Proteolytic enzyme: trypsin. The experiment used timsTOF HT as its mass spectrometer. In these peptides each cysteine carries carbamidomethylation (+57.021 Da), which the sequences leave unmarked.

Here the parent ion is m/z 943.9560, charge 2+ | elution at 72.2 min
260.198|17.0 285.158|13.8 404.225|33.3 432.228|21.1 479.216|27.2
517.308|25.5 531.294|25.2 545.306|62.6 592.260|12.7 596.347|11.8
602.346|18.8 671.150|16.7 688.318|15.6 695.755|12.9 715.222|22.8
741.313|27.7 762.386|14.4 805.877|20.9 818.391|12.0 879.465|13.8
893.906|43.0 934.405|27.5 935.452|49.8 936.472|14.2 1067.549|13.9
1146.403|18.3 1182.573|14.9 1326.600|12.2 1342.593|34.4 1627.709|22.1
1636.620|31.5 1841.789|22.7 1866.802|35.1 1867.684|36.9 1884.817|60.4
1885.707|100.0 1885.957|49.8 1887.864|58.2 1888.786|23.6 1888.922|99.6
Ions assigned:
y2 +LK 260.198
y5 +DQV 602.346
y7 +YN 879.465
y9 +TS 1067.549
y10 +D 1182.573
y11 +C 1342.593
b3 +GLN 285.158
b4 +F 432.228
b5 +I 545.306
b14 1627.709
b6-NH3 688.318
precursor-NH3++ 935.452
Matches:
  GLNFICDTSYNDQVLK 99%
Elemental formula: C82H127N21O28S; Error: +5.0 ppm; Matched intensity: 25%; Bond coverage: 8 of 15; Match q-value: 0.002; Source protein: Phage protein (A0A6M4B7D8); Measured neutral mass: 1885.897 Da; Order not fixed by the main ion series: G1-N3, T8-S9, Y10-N11, D12-V14, L15-K16